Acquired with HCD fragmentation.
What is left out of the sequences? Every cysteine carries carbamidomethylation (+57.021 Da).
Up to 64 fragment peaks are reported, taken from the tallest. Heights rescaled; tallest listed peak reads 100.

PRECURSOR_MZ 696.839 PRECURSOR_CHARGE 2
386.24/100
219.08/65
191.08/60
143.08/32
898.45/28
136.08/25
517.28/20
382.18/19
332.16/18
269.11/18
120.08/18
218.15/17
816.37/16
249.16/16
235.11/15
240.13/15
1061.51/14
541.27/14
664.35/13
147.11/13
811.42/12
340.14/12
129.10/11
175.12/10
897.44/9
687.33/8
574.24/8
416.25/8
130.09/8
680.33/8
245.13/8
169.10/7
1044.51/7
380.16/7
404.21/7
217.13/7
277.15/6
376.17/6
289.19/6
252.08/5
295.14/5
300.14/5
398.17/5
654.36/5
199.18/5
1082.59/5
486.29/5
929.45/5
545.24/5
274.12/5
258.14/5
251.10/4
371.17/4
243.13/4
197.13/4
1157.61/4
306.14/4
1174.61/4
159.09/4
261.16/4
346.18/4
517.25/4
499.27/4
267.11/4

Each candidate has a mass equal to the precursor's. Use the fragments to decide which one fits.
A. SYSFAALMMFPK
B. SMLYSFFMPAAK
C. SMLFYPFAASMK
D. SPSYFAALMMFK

Candidate B: SMLYSFFMPAAK.

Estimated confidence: very strong, 99%
Marked peaks: 147.11 y(1), 218.15 y(2), 289.19 y(3), 386.24 y(4), 517.28 y(5), 664.35 y(6), 811.42 y(7), 898.45 y(8), 1061.51 y(9), 1174.61 y(10), 219.08 b(2), 332.16 b(3), 129.10 y(1)-18, 130.09 y(1)-17, 191.08 a(2), 143.08 int AA, 169.10 int PA, 235.11 int SF, 240.13 int PAA, 249.16 int LY-28, 251.10 int YS, 277.15 int LY, 295.14 int FF, 300.14 int MPA, 371.17 int MPAA, 376.17 int FMP, 380.16 int YSF-18, 382.18 int SFF, 398.17 int YSF, 545.24 int YSFF, 120.08 imm F, 136.08 imm Y